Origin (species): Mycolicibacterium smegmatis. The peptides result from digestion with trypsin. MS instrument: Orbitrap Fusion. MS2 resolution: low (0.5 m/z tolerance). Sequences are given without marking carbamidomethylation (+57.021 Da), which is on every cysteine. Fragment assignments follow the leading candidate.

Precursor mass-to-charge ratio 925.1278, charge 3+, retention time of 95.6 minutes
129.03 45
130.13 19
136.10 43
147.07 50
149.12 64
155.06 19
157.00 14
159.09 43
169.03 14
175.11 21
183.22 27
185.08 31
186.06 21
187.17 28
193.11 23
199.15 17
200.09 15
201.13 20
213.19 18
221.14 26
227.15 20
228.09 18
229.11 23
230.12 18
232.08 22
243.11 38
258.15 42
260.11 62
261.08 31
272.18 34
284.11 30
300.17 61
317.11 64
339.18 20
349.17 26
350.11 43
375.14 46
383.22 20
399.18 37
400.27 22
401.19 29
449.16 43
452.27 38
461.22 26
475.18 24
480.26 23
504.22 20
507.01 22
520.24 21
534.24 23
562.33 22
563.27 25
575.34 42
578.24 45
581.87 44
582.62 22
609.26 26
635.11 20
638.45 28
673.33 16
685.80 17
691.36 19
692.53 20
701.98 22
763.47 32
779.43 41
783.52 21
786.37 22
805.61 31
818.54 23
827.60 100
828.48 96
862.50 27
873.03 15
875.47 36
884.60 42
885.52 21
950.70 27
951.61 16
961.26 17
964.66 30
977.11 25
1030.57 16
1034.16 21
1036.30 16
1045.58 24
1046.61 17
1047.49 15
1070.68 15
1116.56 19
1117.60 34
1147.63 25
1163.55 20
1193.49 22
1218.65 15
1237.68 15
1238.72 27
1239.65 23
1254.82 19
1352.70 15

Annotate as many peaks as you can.
147.07: y1+; 375.14: y3+; 575.34: y5+; 875.47: y8+; 1045.58: y10+; 1116.56: y11+; 827.60: y16++; 1147.63: y21++; 260.11: b2+; 317.11: b3+; 480.26: b4+; 609.26: b5+; 1036.30: b19++; 129.03: y1-H2O+; 786.37: y7-H2O+; 243.11: b2-NH3+; 232.08: a2+; 136.10: imm Y; 159.09: imm W; 1046.61: y10+ M+1

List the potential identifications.
MQGYEVLWLPGMDHAGIATQTVVEK
Confidence: confident, 99%

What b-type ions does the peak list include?
b2, b3, b4, b5 and b19.

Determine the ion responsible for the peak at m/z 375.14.
m/z 375.14 = y3+; the last 3 residues (VEK), charge 1+.

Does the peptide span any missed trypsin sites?
Count: 0.